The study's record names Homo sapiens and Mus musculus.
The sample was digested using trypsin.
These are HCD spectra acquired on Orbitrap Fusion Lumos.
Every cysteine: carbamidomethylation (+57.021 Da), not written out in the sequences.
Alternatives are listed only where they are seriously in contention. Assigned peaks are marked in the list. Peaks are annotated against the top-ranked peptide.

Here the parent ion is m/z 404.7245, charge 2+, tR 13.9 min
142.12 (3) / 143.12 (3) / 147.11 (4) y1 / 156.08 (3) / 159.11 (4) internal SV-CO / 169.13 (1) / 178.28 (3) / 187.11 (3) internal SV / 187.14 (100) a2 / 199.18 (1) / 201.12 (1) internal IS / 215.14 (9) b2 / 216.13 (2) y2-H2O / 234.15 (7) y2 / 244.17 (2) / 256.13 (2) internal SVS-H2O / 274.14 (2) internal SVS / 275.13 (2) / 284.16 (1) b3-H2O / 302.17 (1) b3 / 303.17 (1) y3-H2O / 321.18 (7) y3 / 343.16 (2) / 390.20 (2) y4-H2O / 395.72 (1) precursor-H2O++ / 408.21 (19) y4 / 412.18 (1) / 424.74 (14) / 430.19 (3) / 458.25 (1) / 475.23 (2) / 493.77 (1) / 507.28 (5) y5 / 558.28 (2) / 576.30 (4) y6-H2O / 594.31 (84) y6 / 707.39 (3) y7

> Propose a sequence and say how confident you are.
TISVSSSK
Conf.: 99%

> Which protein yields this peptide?
Formin-binding protein 4 (FNBP4, Q8N3X1, Homo sapiens), residues 283 to 290.

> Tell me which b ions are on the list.
b2 and b3.

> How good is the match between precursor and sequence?
Compared with the calculated m/z (404.7242), the error amounts to +0.8 ppm.